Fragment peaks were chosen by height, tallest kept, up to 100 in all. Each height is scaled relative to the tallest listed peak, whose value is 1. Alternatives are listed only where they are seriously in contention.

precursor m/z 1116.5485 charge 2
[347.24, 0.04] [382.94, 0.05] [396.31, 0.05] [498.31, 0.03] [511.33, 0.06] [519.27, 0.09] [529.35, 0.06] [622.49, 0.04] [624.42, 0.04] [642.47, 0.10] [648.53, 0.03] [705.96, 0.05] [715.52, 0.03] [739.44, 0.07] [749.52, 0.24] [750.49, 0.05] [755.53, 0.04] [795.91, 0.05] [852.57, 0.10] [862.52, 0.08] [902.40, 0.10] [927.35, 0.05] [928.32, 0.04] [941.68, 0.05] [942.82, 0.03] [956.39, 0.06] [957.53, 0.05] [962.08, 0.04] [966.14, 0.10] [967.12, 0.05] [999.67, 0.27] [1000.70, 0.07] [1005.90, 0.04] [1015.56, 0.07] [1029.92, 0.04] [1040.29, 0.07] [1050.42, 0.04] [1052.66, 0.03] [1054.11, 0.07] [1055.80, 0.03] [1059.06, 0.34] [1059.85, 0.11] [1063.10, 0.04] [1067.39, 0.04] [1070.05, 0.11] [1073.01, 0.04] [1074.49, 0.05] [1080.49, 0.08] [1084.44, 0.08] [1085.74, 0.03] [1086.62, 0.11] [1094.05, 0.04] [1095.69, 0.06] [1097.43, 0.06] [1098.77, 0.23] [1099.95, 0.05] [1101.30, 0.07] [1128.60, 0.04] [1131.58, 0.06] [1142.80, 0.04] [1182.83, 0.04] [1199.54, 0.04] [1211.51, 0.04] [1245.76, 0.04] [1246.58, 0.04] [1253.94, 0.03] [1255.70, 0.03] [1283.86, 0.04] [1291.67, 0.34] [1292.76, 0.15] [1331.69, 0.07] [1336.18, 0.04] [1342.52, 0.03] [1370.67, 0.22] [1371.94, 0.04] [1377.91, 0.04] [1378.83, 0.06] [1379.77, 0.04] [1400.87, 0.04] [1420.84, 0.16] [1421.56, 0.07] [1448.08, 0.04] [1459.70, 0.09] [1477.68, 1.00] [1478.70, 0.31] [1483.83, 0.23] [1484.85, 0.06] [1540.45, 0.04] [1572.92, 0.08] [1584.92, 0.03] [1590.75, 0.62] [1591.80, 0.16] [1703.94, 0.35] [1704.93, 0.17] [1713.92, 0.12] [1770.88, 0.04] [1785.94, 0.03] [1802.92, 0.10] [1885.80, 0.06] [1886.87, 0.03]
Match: DSVGAVILGEYEHITEGDTVK (good, 90%)
Mods: none; Chemical formula: C97H154N24O36; Calculated mass: 2231.0958 Da; Explained intensity: 67%; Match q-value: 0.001; Order taken from the database: S2-V3, G4-A5, T19-K21
What each peak is: y3 = 347.24, b6-H2O = 511.33, y5 = 519.27, b6 = 529.35, b7-H2O = 624.42, b7 = 642.47, y6 = 648.53, y13 2+ = 739.44, y7 = 749.52, y7 isotope = 750.49, b8 = 755.53, y15 2+ = 852.57, y8 = 862.52, y16 2+ = 902.40, b10 = 941.68, b10 isotope = 942.82, y18 2+ = 966.14, y9 = 999.67, y9 isotope = 1000.70, y20 2+ = 1059.06, b11-H2O = 1086.62, y10 = 1128.60, y11 = 1291.67, y11 isotope = 1292.76, b13 = 1370.67, y12 = 1420.84, y13-H2O = 1459.70, y13 = 1477.68, y13 isotope = 1478.70, b14 = 1483.83, b14 isotope = 1484.85, y14-H2O = 1572.92, b15 = 1584.92, y14 = 1590.75, y14 isotope = 1591.80, y15 = 1703.94, y15 isotope = 1704.93, b16 = 1713.92, b17 = 1770.88, y16-NH3 = 1785.94, y16 = 1802.92

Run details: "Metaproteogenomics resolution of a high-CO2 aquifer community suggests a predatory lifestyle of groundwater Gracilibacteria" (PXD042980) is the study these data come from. Filter protein extraction (SDS, sonication, TCA precipitation), SDS-PAGE with ten gel slices per lane, in-gel trypsin digestion; C18 nanoLC (82 min gradient) on LTQ Orbitrap Elite, CID top 20 DDA. Recorded for this sample: organism: groundwater microbial community; material: filtered groundwater biomass; setting: high-CO2 cold-water geyser groundwater; extract: SDS protein extract, in-gel tryptic digest. Enzyme used for proteolysis: trypsin. How were the spectra acquired? On LTQ Orbitrap Elite, using CID. Low-resolution MS/MS; allow 0.5 m/z on fragment masses.